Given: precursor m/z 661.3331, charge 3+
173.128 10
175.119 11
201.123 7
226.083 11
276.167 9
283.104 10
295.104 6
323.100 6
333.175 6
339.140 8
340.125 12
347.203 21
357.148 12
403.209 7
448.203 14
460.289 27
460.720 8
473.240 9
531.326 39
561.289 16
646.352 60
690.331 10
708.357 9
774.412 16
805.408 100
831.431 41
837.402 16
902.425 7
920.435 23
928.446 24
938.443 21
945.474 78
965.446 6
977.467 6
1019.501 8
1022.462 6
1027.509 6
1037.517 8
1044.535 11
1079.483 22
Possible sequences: {"TKETTEFTVNGQDALATR": 0.99}
Molecular formula: C83H136N24O32 | Calculated mass: 1980.9752 Da | Precursor mass error: +1.1 ppm | Backbone bonds with an ion: 13 of 17 | From protein: Outer membrane protein beta-barrel domain-containing protein (BKM63_07515, A0A1J7CAI1) | Protein positions: 235-252 | Organism: Flavobacterium johnsoniae
Annotated peaks: 173.128 is int TV-CO | 175.119 is y1 | 201.123 is int TV | 276.167 is y2 | 347.203 is y3 | 460.289 is y4 | 460.720 is b8-H2O++ | 473.240 is y9++ | 531.326 is y5 | 561.289 is b5 | 646.352 is y6 | 690.331 is b6 | 774.412 is y7 | 831.431 is y8 | 837.402 is b7 | 920.435 is b8-H2O | 928.446 is y9-NH3 | 938.443 is b8 | 945.474 is y9 | 1019.501 is b9-H2O | 1027.509 is y10-NH3 | 1037.517 is b9 | 1044.535 is y10

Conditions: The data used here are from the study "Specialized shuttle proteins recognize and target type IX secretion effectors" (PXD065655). The biological source of the sample is Flavobacterium johnsoniae. Recorded for this sample: strain: CJ1827 (streptomycin-resistant derivative of ATCC 17061); material: cell lysate; medium: Casitone Yeast Extract (CYE); extract: anti-GFP co-immunoprecipitation after DSSO cross-linking. Protein cleavage by trypsin. The experiment used Q Exactive Plus as its mass spectrometer. The software merged each recognised isotope cluster into one peak at charge 1.